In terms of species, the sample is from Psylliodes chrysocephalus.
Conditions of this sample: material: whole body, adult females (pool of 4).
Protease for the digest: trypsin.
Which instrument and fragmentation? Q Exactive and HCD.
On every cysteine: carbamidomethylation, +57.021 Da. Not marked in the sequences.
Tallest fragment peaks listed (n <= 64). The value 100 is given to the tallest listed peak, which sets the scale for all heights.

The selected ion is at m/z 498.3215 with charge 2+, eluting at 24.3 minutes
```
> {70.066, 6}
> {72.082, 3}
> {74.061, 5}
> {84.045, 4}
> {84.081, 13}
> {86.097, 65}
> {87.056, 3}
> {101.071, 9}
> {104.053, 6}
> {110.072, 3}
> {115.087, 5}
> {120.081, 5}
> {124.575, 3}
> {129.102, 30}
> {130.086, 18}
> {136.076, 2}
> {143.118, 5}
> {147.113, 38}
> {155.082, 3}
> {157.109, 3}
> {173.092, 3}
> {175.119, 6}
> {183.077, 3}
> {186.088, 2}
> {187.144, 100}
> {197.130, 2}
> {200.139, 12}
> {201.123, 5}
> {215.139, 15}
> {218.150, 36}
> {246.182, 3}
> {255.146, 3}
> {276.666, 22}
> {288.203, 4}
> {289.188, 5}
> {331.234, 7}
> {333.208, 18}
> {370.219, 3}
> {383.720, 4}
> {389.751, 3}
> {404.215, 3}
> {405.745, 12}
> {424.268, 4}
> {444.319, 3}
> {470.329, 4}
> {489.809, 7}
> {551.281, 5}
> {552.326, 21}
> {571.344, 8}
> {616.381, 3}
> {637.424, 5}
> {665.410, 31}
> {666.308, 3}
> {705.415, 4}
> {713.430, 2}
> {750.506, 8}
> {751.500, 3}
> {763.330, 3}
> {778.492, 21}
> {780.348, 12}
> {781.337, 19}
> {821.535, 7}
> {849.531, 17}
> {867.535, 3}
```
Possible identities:
#1 RGPIQLLAK	99%
Calculated mass: 994.6287 Da; Explained intensity: 58%; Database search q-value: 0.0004; From protein: Inter-alpha-trypsin inhibitor heavy chain H4-like (PSYICH_LOCUS13579, A0A9P0D302); Position in protein: 570-578; Species: Psylliodes chrysocephalus; Residues the ladder does not order: R1-I4
Peak labels:
147.113 y1
218.150 y2
331.234 y3
444.319 y4
424.268 b4
552.326 b5
276.666 b5²⁺
665.410 b6
333.208 b6²⁺
778.492 b7
389.751 b7²⁺
849.531 b8
129.102 y1-H2O
130.086 y1-NH3
200.139 y2-H2O
201.123 y2-NH3
821.535 a8
489.809 precursor-NH3²⁺
155.082 internal GP
70.066 immonium P
84.045 immonium Q-NH3
84.081 immonium K-NH3
86.097 immonium L/I
101.071 immonium Q